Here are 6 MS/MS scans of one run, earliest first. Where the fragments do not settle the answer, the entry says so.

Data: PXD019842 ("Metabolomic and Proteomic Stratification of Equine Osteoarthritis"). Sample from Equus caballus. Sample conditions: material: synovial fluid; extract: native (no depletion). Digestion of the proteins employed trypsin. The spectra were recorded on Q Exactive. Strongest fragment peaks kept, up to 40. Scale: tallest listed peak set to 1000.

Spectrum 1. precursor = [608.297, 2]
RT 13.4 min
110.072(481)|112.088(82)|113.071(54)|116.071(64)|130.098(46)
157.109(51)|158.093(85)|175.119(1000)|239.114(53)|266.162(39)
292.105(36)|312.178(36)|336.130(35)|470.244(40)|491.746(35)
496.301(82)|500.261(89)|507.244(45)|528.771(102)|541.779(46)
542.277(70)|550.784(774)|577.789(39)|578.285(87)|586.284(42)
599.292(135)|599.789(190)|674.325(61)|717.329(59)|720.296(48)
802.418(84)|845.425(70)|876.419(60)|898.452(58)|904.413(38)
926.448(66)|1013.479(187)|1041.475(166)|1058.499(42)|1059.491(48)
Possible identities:
1) DTHKSEIAHR with a sodium ion in place of a proton (+21.982 Da); the site is not settled 90%
Labelled peaks:
110.072(481) imm(H)|112.088(82) imm(R-NH3)|113.071(54) ?|116.071(64) ?|130.098(46) ?
157.109(51) y1-H2O|158.093(85) y1-NH3|175.119(1000) y1|239.114(53) int TH|266.162(39) int HK
292.105(36) ?|312.178(36) y2|336.130(35) b3-H2O|470.244(40) ?|491.746(35) y8-NH3(2+)
496.301(82) y4|500.261(89) y8(2+)|507.244(45) ?|528.771(102) ?|541.779(46) y9-H2O(2+)
542.277(70) ?|550.784(774) y9(2+)|577.789(39) ?|578.285(87) ?|586.284(42) ?
599.292(135) p-H2O(2+)|599.789(190) p-NH3(2+)|674.325(61) ?|717.329(59) y6-NH3|720.296(48) b6
802.418(84) ?|845.425(70) y7-NH3|876.419(60) a8|898.452(58) ?|904.413(38) b8
926.448(66) ?|1013.479(187) a9|1041.475(166) b9|1058.499(42) ?|1059.491(48) ?

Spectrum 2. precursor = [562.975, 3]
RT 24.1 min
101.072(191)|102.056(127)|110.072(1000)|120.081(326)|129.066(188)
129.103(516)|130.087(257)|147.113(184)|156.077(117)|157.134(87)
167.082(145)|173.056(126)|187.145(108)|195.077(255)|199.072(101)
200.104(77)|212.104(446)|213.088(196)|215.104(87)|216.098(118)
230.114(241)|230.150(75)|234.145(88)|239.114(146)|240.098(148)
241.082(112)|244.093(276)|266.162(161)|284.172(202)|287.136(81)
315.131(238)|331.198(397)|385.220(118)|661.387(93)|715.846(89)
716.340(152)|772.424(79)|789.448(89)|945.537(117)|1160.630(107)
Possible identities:
1) VN[Deamidated]GAAISQGVQTTKPSK 98%
Labelled peaks:
101.072(191) imm(Q)|102.056(127) ?|110.072(1000) ?|120.081(326) ?|129.066(188) ?
129.103(516) y1-H2O|130.087(257) y1-NH3|147.113(184) y1|156.077(117) ?|157.134(87) ?
167.082(145) ?|173.056(126) ?|187.145(108) ?|195.077(255) ?|199.072(101) ?
200.104(77) int GAA|212.104(446) ?|213.088(196) ?|215.104(87) b2|216.098(118) ?
230.114(241) ?|230.150(75) y4(2+)|234.145(88) y2|239.114(146) ?|240.098(148) ?
241.082(112) ?|244.093(276) int N[Deamidated]GA|266.162(161) ?|284.172(202) ?|287.136(81) ?
315.131(238) int N[Deamidated]GAA|331.198(397) y3|385.220(118) ?|661.387(93) y6|715.846(89) ?
716.340(152) ?|772.424(79) y7-NH3|789.448(89) y7|945.537(117) y9|1160.630(107) y11

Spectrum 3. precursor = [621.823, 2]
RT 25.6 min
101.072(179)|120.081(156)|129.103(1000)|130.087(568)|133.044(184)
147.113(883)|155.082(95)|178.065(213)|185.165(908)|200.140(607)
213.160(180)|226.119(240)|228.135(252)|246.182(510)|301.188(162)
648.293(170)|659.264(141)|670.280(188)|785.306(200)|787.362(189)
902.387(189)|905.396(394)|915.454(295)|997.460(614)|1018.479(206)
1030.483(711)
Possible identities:
1) LVDKFQEDVK with a sodium ion in place of a proton (+21.982 Da) (unlocalised) 90%
Labelled peaks:
101.072(179) imm(Q)|120.081(156) imm(F)|129.103(1000) y1-H2O|130.087(568) y1-NH3|133.044(184) ?
147.113(883) y1|155.082(95) ?|178.065(213) ?|185.165(908) a2|200.140(607) ?
213.160(180) b2|226.119(240) ?|228.135(252) ?|246.182(510) y2|301.188(162) ?
648.293(170) ?|659.264(141) ?|670.280(188) ?|785.306(200) ?|787.362(189) y6
902.387(189) ?|905.396(394) ?|915.454(295) y7|997.460(614) b8|1018.479(206) ?
1030.483(711) y8

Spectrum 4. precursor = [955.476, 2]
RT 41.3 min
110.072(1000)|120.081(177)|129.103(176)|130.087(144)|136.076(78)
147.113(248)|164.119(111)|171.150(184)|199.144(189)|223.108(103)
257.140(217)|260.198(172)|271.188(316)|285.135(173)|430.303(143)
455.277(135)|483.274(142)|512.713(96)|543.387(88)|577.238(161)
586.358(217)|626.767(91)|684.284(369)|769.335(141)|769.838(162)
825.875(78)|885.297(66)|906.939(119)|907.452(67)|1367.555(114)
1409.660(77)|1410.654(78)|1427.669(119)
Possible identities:
1) VVFHPDYQEVDIGLIK, carrying a calcium ion in place of two protons (+37.947 Da) at an undetermined site 90%
Labelled peaks:
110.072(1000) imm(H)|120.081(177) imm(F)|129.103(176) y1-H2O|130.087(144) y1-NH3|136.076(78) imm(Y)
147.113(248) y1|164.119(111) ?|171.150(184) a2|199.144(189) b2|223.108(103) ?
257.140(217) int FH-CO|260.198(172) y2|271.188(316) ?|285.135(173) int FH|430.303(143) y4
455.277(135) a4|483.274(142) b4|512.713(96) b8(2+)|543.387(88) y5|577.238(161) b9(2+)
586.358(217) ?|626.767(91) b10(2+)|684.284(369) b11(2+)|769.335(141) b13(2+)|769.838(162) b13(2+) M+1
825.875(78) b14(2+)|885.297(66) ?|906.939(119) ?|907.452(67) ?|1367.555(114) b11
1409.660(77) y12-H2O|1410.654(78) y12-NH3|1427.669(119) y12

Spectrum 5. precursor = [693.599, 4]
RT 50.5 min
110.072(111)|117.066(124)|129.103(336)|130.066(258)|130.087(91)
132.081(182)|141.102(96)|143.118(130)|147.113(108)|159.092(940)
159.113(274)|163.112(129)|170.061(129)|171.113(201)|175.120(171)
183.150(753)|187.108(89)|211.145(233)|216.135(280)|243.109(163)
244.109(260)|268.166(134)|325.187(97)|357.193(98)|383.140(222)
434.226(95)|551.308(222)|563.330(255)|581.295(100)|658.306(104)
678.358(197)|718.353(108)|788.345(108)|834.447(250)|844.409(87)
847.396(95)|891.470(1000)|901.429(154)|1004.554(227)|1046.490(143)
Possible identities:
1) SVDGK[Carbamidomethyl]EDLIWGLLNQAQEHFGTEK 10%
2) SVDGKE[Carbamidomethyl]DLIWGLLNQAQEHFGTEK 10%
3) [Carbamidomethyl]-SVDGKEDLIWGLLNQAQEHFGTEK 5%
4) SVDGKED[Carbamidomethyl]LIWGLLNQAQEHFGTEK 5%
Labelled peaks (first sequence):
110.072(111) imm(H)|117.066(124) ?|129.103(336) y1-H2O|130.066(258) ?|130.087(91) y1-NH3
132.081(182) ?|141.102(96) ?|143.118(130) ?|147.113(108) y1|159.092(940) imm(W)
159.113(274) a2|163.112(129) ?|170.061(129) ?|171.113(201) ?|175.120(171) ?
183.150(753) ?|187.108(89) b2|211.145(233) ?|216.135(280) ?|243.109(163) ?
244.109(260) ?|268.166(134) ?|325.187(97) ?|357.193(98) int IWG|383.140(222) ?
434.226(95) y4|551.308(222) ?|563.330(255) ?|581.295(100) y5|658.306(104) ?
678.358(197) ?|718.353(108) y6|788.345(108) b7|834.447(250) ?|844.409(87) ?
847.396(95) y7|891.470(1000) ?|901.429(154) b8|1004.554(227) ?|1046.490(143) y9

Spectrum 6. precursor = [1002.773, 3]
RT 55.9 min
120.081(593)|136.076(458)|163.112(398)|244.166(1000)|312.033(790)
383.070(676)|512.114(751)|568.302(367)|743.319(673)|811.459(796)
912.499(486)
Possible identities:
1) C[Trioxidation]C[Carbamidomethyl]AEADPPAC[Carbamidomethyl]YATVFDQFTPLVEEPK 40%
Labelled peaks:
120.081(593) imm(F)|136.076(458) imm(Y)|163.112(398) ?|244.166(1000) y2|312.033(790) b2
383.070(676) b3|512.114(751) b4|568.302(367) int PLVEE|743.319(673) ?|811.459(796) y7
912.499(486) y8